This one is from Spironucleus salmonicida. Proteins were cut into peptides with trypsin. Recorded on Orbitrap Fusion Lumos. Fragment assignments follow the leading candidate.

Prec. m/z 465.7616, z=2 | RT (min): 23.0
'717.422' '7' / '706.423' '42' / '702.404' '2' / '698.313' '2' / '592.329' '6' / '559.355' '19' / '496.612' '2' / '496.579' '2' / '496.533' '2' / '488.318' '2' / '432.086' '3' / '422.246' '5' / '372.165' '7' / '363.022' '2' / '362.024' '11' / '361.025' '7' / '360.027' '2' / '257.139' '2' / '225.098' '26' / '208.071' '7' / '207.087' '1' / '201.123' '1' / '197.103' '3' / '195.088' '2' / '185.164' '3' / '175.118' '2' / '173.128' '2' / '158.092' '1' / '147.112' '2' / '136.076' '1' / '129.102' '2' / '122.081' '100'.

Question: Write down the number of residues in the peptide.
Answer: The peptide has 8 residues.

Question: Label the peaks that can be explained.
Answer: 158.092 y1-NH3, 175.118 y1, 197.103 a2, 207.087 b2-H2O, 225.098 b2, 372.165 b3, 422.246 y7^2, 488.318 y4, 559.355 y5, 706.423 y6

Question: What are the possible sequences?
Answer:
1) SHFAILSR	99%

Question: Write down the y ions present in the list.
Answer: y1, y4, y5, y6 and y7.

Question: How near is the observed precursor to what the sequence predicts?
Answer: The error is +0.4 ppm relative to the theoretical m/z of 465.7614.

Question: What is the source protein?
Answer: HECT domain-containing protein (SS50377_20383, A0A9P8LZF7), residues 275 to 282 (other genes whose proteins hold it: 1).

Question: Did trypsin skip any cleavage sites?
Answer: It has none.